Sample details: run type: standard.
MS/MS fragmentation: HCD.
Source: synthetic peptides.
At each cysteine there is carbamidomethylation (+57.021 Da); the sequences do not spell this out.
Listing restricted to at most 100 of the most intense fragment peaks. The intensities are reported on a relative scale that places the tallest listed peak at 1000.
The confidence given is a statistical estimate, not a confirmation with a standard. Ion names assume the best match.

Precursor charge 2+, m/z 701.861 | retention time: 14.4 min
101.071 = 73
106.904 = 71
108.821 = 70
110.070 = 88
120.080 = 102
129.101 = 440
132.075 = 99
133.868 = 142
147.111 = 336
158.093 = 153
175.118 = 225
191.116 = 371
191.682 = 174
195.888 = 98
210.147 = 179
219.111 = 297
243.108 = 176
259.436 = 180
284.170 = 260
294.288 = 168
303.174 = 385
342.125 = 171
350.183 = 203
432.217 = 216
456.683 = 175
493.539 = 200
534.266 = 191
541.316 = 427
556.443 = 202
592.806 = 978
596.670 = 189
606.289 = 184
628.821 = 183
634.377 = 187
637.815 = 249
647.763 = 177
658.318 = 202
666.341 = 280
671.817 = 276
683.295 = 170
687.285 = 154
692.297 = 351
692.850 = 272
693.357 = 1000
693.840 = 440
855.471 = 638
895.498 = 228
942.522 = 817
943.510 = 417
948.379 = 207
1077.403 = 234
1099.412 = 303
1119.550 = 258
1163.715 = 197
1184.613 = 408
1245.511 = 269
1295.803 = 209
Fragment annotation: 147.111 y1, 284.170 y2, 541.316 y4, 855.471 y7, 1184.613 y10, 592.806 y10 2+, 666.341 y11 2+, 219.111 b2, 1119.550 b10, 129.101 y1-H2O, 191.116 a2, 692.850 parent-H2O 2+, 693.357 parent-NH3 2+, 243.108 internal-NQ, 101.071 Q immonium, 110.070 H immonium, 120.080 F immonium
Putative peptide: AFNQSSNLTRHK (confidence 0.99)
Monoisotopic mass: 1401.7113 Da | Share of listed intensity explained: 42% | Bond coverage: 6 of 11 | Residues the ladder does not order: N3-S5, S6-L8, T9-R10